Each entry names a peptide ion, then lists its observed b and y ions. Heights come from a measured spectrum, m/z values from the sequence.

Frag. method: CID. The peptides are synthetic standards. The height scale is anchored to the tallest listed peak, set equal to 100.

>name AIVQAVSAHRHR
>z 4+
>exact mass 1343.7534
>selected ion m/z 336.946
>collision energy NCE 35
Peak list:
156.765[11.00%] [y3^3]
175.119[1.00%] [y1]
185.128[7.00%] [b2]
255.141[1.00%] [y6^3]
288.163[2.00%] [y7^3]
312.178[1.00%] [y2]
354.529[2.00%] [y9^3]
382.207[39.99%] [y6^2]
387.551[100.00%] [y10^3]
390.888[2.00%] [b11^3]
412.255[2.00%] [b4]
425.246[5.00%] [y11^3]
431.741[7.00%] [y7^2]
439.248[1.00%] [b9^2]
467.260[11.00%] [y8^2]
468.279[6.00%] [y3]
483.293[5.00%] [b5]
531.289[2.00%] [y9^2]

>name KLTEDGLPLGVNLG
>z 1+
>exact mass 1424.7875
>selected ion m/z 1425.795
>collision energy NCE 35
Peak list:
587.304[10.00%] [b5]
644.325[3.00%] [b6]
669.393[91.02%] [y7]
757.409[66.02%] [b7]
782.477[5.00%] [y8]
839.499[18.01%] [y9]
854.462[8.00%] [b8]
954.525[3.00%] [y10]
967.546[42.99%] [b9]
1024.567[16.00%] [b10]
1083.568[3.00%] [y11]
1123.636[100.00%] [b11]
1184.616[6.00%] [y12]
1237.679[34.01%] [b12]
1297.700[4.00%] [y13]
1350.763[85.99%] [b13]

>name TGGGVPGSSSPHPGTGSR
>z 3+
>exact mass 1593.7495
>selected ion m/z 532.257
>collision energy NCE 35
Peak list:
273.119[3.00%] [b4]
372.188[36.01%] [b5]
511.239[1.00%] [b12^2]
526.262[2.00%] [b7]
563.765[1.00%] [y12^2]
574.294[1.00%] [y6]
612.292[100.00%] [y13^2]
613.294[91.02%] [b8]
661.826[2.00%] [y14^2]
690.337[2.00%] [y15^2]
718.847[7.00%] [y16^2]
747.358[2.00%] [y17^2]

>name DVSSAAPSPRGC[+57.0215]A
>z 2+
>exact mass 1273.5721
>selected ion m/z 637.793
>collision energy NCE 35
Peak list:
215.103[1.00%] [b2]
372.677[2.00%] [y7^2]
443.714[1.00%] [y9^2]
460.204[8.00%] [b5]
513.254[15.00%] [b11^2]
531.241[56.98%] [b6]
560.261[10.00%] [y5]
593.269[5.00%] [b12^2]
628.294[5.00%] [b7]
647.293[2.00%] [y6]
715.326[6.00%] [b8]
744.346[100.00%] [y7]
815.383[28.00%] [y8]
886.420[4.00%] [y9]
968.480[1.00%] [b10]
973.452[2.00%] [y10]
1060.484[2.00%] [y11]

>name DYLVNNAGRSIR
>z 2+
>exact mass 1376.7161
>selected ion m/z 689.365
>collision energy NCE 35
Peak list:
279.098[5.00%] [b2]
375.235[2.00%] [y3]
392.182[4.00%] [b3]
444.244[1.00%] [y8^2]
493.778[2.00%] [y9^2]
550.320[3.00%] [y10^2]
588.358[2.00%] [y5]
602.309[2.00%] [b11^2]
631.852[100.00%] [y11^2]
659.395[3.00%] [y6]
773.438[1.00%] [y7]
887.481[2.00%] [y8]
1003.496[2.00%] [b9]
1090.528[2.00%] [b10]
1203.612[5.00%] [b11]

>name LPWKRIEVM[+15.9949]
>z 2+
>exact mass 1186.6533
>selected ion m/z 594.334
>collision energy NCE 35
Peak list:
211.144[3.00%] [b2]
265.122[5.00%] [y2]
397.223[4.00%] [b3]
462.277[4.00%] [b7^2]
489.266[31.01%] [y7^2]
507.248[2.00%] [y4]
511.811[29.00%] [b8^2]
525.318[2.00%] [b4]
537.792[100.00%] [y8^2]
663.349[12.00%] [y5]
681.419[3.00%] [b5]
791.444[14.00%] [y6]
794.504[3.00%] [b6]
923.546[9.00%] [b7]
977.524[17.00%] [y7]
1022.615[7.00%] [b8]
1074.576[2.00%] [y8]

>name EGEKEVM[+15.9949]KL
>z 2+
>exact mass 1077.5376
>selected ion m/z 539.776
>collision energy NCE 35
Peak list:
260.197[30.00%] [y2]
316.114[5.00%] [b3]
382.223[20.00%] [y6^2]
407.232[15.00%] [y3]
410.181[7.50%] [b7^2]
444.209[10.00%] [b4]
446.744[17.50%] [y7^2]
474.229[67.48%] [b8^2]
475.255[100.00%] [y8^2]
506.301[25.00%] [y4]
573.251[7.50%] [b5]
635.343[22.50%] [y5]
672.320[7.50%] [b6]
763.438[17.50%] [y6]
819.355[35.01%] [b7]
947.450[2.50%] [b8]
949.502[2.50%] [y8]

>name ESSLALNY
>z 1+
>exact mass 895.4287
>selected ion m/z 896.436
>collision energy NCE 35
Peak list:
296.124[9.52%] [y2]
409.208[20.63%] [y3]
417.198[4.76%] [b4]
480.245[23.80%] [y4]
488.235[38.09%] [b5]
593.329[14.28%] [y5]
601.319[100.00%] [b6]
680.361[73.00%] [y6]
715.362[84.13%] [b7]

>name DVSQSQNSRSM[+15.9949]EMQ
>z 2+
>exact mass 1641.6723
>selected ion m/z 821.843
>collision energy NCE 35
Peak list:
278.117[8.00%] [y2]
302.135[2.00%] [b3]
407.159[3.00%] [y3]
430.193[3.00%] [b4]
499.705[2.00%] [y8^2]
517.225[7.00%] [b5]
545.250[2.00%] [b10^2]
554.195[4.00%] [y4]
607.250[4.00%] [y10^2]
641.227[32.01%] [y5]
645.284[4.00%] [b6]
671.280[21.00%] [y11^2]
683.289[35.01%] [b12^2]
714.796[87.01%] [y12^2]
748.809[100.00%] [b13^2]
759.327[11.00%] [b7]
764.330[5.00%] [y13^2]
797.328[18.99%] [y6]
846.359[6.00%] [b8]
884.360[21.00%] [y7]
998.403[22.00%] [y8]
1002.460[39.99%] [b9]
1089.492[9.00%] [b10]
1126.462[10.00%] [y9]
1213.494[29.00%] [y10]
1236.527[18.99%] [b11]
1365.570[30.00%] [b12]
1428.584[1.00%] [y12]
1496.610[27.00%] [b13]

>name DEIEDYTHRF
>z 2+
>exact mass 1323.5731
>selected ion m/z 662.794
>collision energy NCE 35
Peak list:
245.077[41.99%] [b2]
322.187[25.00%] [y2]
358.161[27.00%] [b3]
362.182[2.00%] [y5^2]
419.696[6.00%] [y6^2]
459.246[39.99%] [y3]
484.217[22.00%] [y7^2]
487.203[8.00%] [b4]
502.204[1.00%] [b8^2]
540.759[79.98%] [y8^2]
560.294[46.00%] [y4]
580.254[100.00%] [b9^2]
602.230[20.00%] [b5]
605.280[47.00%] [y9^2]
723.357[56.98%] [y5]
765.294[6.00%] [b6]
838.384[74.02%] [y6]
866.341[8.00%] [b7]
967.427[77.00%] [y7]
1003.400[10.00%] [b8]
1080.511[16.00%] [y8]
1159.501[2.00%] [b9]

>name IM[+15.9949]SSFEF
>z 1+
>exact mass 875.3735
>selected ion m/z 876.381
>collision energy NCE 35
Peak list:
261.127[5.00%] [b2]
295.129[2.00%] [y2]
348.159[10.00%] [b3]
435.191[15.00%] [b4]
442.197[6.00%] [y3]
529.229[11.00%] [y4]
582.259[41.99%] [b5]
616.261[38.99%] [y5]
711.302[100.00%] [b6]
763.297[8.00%] [y6]

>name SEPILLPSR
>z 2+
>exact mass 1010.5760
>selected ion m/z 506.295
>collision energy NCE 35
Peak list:
217.082[5.00%] [b2]
359.204[14.00%] [y3]
398.258[100.00%] [y7^2]
427.219[4.00%] [b4]
472.288[15.00%] [y4]
540.303[12.00%] [b5]
585.372[12.00%] [y5]
653.387[11.00%] [b6]
698.456[2.00%] [y6]
795.509[21.00%] [y7]

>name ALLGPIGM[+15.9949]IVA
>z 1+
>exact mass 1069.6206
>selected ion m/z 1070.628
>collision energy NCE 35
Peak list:
506.264[2.00%] [y5]
565.371[8.00%] [b6]
622.392[3.00%] [b7]
716.401[13.00%] [y7]
769.428[17.00%] [b8]
773.423[40.99%] [y8]
882.512[60.99%] [b9]
886.507[23.00%] [y9]
981.580[100.00%] [b10]

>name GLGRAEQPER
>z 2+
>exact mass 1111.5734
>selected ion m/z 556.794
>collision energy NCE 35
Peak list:
171.113[2.00%] [b2]
175.119[34.01%] [y1]
228.134[2.00%] [b3]
304.162[3.00%] [y2]
329.661[1.00%] [y5^2]
356.690[2.00%] [b7^2]
365.180[1.00%] [y6^2]
384.235[48.00%] [b4]
401.214[37.99%] [y3]
405.217[4.00%] [b8^2]
443.230[4.00%] [y7^2]
455.272[9.00%] [b5]
469.738[3.00%] [b9^2]
471.741[7.00%] [y8^2]
528.283[10.00%] [y9^2]
529.273[83.01%] [y4]
584.315[100.00%] [b6]
658.315[22.00%] [y5]
712.374[83.98%] [b7]
729.353[56.98%] [y6]
809.426[3.00%] [b8]
938.469[96.00%] [b9]